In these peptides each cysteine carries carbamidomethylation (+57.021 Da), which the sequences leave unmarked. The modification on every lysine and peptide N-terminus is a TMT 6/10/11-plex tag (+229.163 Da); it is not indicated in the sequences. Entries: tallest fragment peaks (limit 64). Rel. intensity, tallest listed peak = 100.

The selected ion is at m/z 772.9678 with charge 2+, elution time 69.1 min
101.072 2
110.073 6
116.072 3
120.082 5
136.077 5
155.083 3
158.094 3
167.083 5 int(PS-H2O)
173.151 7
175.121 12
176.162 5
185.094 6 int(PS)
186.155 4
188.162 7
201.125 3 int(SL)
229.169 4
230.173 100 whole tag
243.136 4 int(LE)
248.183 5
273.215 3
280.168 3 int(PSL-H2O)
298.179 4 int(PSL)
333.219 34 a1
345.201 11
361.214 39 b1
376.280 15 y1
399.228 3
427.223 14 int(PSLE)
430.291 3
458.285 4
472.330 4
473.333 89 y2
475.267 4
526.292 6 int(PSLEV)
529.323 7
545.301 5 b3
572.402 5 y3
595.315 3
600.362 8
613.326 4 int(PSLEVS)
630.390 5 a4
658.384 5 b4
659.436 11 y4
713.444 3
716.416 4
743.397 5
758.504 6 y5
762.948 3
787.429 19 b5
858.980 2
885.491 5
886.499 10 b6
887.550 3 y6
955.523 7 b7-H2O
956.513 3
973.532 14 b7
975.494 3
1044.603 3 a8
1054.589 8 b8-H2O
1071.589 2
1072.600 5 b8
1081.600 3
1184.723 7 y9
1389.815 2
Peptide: MPSLEVSVPK
Match probability: 99%
Elemental formula: C64[13C]8H123N13[15N]2O19S | Theoretical neutral mass: 1543.9049 Da | Error: +10.4 ppm | Matched intensity: 74% | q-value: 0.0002 | Precursor neutral mass: 1543.921 Da | Residues whose order the peaks leave open: P2-S3

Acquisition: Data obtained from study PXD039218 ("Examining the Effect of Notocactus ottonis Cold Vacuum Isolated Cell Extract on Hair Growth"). Experimental condition: organism: Mus musculus; material: skin; treatment: vehicle (propylene glycol, ethanol, water); time: 1 week; fraction: 4. Proteolytic enzyme: trypsin. Mass spectrometer Q Exactive, fragmentation HCD.